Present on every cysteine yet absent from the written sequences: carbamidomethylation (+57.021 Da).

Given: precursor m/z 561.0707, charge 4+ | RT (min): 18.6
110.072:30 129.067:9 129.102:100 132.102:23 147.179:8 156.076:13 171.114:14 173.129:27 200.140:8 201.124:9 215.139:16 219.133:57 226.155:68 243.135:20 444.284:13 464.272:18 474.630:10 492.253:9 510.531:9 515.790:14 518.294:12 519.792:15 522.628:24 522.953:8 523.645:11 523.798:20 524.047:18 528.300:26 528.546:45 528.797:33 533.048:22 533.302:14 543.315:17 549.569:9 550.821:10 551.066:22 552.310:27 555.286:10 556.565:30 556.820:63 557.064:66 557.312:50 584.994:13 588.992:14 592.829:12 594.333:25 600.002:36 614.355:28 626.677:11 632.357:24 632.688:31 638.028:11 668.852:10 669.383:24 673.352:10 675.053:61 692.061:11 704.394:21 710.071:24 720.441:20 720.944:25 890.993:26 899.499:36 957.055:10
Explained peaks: [(132.10, "y1"), (219.13, "y2"), (444.28, "y4"), (673.35, "y6"), (543.32, "y14+++"), (614.36, "b5"), (720.44, "b12++"), (523.65, "b13+++"), (899.50, "b15++"), (600.00, "b15+++"), (632.36, "b16+++"), (675.05, "b17+++"), (201.12, "y2-H2O"), (890.99, "b15-NH3++"), (556.57, "prec-H2O++++"), (556.82, "prec-NH3++++"), (632.69, "b16+++ isotope"), (720.94, "b12++ isotope")]
Best candidate: KEKIDRRSGKKLEDNPKSL 90%
Formula: C95H169N31O31
Monoisotopic mass: 2240.2601 Da
Share of listed intensity explained: 34%
Bond coverage: 7 of 18
Source protein: Elongation factor 1-alpha 2 (EEF1A2, Q05639)
Species: Homo sapiens
Residues the ladder does not order: K1-D5, R6-L12, D14-N15

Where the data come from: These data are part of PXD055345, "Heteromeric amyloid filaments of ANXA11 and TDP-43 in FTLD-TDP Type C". Sample from Homo sapiens. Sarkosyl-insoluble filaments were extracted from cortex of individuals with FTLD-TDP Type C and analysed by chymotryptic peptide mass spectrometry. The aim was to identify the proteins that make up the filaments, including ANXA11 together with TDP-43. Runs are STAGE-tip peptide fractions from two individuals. Sarkosyl-insoluble filaments, HFIP disassembly, urea, reduction/alkylation, chymotrypsin digestion, STAGE-tip fractionation (5-60% MeCN), nanoLC C18, Q Exactive Plus, DDA top15. Protease: chymotrypsin. The mass spectrometer used was Q Exactive Plus, with HCD as the fragmentation method.